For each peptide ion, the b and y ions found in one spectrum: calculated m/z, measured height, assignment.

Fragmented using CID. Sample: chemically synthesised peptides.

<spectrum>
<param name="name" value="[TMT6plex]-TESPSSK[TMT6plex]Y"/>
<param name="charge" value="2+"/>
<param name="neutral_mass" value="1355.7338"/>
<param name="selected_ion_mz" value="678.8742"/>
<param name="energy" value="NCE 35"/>
<masses>331.218 405.732 449.248 460.260 513.769 539.339 547.292 588.337 626.371 644.345 713.403 731.377 810.456 818.409 897.488 1026.531</masses>
<heights>18 1 1 64 1 12 46 100 14 4 8 6 76 5 70 25</heights>
<annotation>"b1" "y5 2+" "y6 2+" "b2" "y7 2+" "y2" "b3" "b7 2+" "y3" "b4" "y4" "b5" "y5" "b6" "y6" "y7"</annotation>
</spectrum>

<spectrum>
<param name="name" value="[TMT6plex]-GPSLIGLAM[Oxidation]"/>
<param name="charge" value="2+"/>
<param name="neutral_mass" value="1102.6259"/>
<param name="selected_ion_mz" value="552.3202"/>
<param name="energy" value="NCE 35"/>
<masses>166.053 237.090 350.174 384.244 407.196 471.276 520.280 584.361 633.364 697.445 720.396 754.466 867.550 938.587</masses>
<heights>17 46 7 1 37 4 36 17 2 51 1 17 97 100</heights>
<annotation>"y1" "y2" "y3" "b2" "y4" "b3" "y5" "b4" "y6" "b5" "y7" "b6" "b7" "b8"</annotation>
</spectrum>

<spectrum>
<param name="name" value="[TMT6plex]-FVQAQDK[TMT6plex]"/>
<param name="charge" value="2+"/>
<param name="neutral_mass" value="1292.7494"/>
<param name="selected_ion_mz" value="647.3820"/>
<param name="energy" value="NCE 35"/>
<masses>345.703 376.276 377.239 409.732 459.266 476.307 491.303 604.366 619.361 675.403 690.398 803.461 818.457 917.525 918.488</masses>
<heights>1 92 39 1 4 33 17 62 66 16 30 15 21 44 100</heights>
<annotation>"y4 2+" "y1" "b1" "y5 2+" "y6 2+" "b2" "y2" "b3" "y3" "b4" "y4" "b5" "y5" "y6" "b6"</annotation>
</spectrum>

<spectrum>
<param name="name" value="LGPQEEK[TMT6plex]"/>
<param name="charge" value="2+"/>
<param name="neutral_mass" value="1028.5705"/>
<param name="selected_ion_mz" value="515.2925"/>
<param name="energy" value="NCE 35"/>
<masses>376.276 381.713 396.224 430.240 458.750 505.318 525.267 634.361 654.309 762.419</masses>
<heights>25 1 6 100 24 21 4 22 4 3</heights>
<annotation>"y1" "y4 2+" "b4" "y5 2+" "y6 2+" "y2" "b5" "y3" "b6" "y4"</annotation>
</spectrum>

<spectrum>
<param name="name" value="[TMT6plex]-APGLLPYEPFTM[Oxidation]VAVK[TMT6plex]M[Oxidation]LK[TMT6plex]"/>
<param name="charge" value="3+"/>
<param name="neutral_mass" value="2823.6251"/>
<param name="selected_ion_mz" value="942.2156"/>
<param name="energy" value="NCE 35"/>
<masses>301.207 568.366 681.450 878.019 1070.608 1072.599 1225.186 1262.827</masses>
<heights>14 29 57 14 29 86 14 100</heights>
<annotation>"b1" "b4" "b5" "y11 2+" "b8" "y14 2+" "b18 2+" "y7"</annotation>
</spectrum>

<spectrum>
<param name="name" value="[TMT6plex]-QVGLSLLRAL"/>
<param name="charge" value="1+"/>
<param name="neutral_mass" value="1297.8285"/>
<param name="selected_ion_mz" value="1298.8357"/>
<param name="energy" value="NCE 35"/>
<masses>457.297 472.324 514.319 585.408 627.403 672.440 714.435 785.524 827.519 842.546 940.603 941.614 1096.704 1167.741</masses>
<heights>19 4 25 6 46 6 61 5 60 13 82 22 100 65</heights>
<annotation>"b2" "y4" "b3" "y5" "b4" "y6" "b5" "y7" "b6" "y8" "b7" "y9" "b8" "b9"</annotation>
</spectrum>

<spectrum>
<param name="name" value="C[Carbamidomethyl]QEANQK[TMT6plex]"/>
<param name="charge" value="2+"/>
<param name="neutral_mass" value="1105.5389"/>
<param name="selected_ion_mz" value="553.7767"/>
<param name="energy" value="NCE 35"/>
<masses>289.096 376.276 409.732 418.139 473.761 489.176 504.334 603.219 618.377 689.414 731.278 818.457</masses>
<heights>44 100 2 45 6 43 59 23 81 72 27 84</heights>
<annotation>"b2" "y1" "y5 2+" "b3" "y6 2+" "b4" "y2" "b5" "y3" "y4" "b6" "y5"</annotation>
</spectrum>

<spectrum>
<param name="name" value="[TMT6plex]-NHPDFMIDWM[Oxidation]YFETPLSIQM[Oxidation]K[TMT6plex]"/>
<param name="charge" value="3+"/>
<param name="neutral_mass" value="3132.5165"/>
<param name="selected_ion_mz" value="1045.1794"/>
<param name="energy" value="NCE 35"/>
<masses>344.213 376.276 420.714 426.247 481.272 486.234 523.311 531.315 542.776 578.325 581.839 600.289 646.360 651.370 693.352 719.894 764.454 766.847 801.426 840.420 848.378 851.486 874.944 921.913 964.570 967.983 971.461 986.434 1025.497 1061.623 1082.039 1084.545 1085.484 1142.026 1147.559 1162.670 1185.542 1199.572 1221.093 1242.084 1278.607 1291.713 1306.114 1327.133 1379.631 1385.651 1395.663 1438.781 1532.686 1601.845 1695.750 1748.880 1842.818 1934.959 1971.861</masses>
<heights>4 19 4 1 8 5 10 17 4 3 6 14 3 22 16 5 17 31 9 13 48 29 9 27 12 16 16 100 8 82 4 19 13 35 5 39 13 23 4 3 4 22 10 5 13 9 6 13 9 6 4 4 3 8 3</heights>
<annotation>"b1" "y1" "b5 2+" "y5 2+" "b2" "b6 2+" "y2" "y7 2+" "b7 2+" "b3" "y8 2+" "b8 2+" "y9 2+" "y3" "b4" "y10 2+" "y4" "b10 2+" "y11 2+" "b5" "b11 2+" "y5" "y12 2+" "b12 2+" "y6" "y13 2+" "b6" "b13 2+" "y14 2+" "y7" "y15 2+" "b7" "b15 2+" "b16 2+" "y16 2+" "y8" "b17 2+" "b8" "y17 2+" "b18 2+" "y18 2+" "y9" "b19 2+" "y19 2+" "b20 2+" "b9" "y20 2+" "y10" "b10" "y11" "b11" "y12" "b12" "y13" "b13"</annotation>
</spectrum>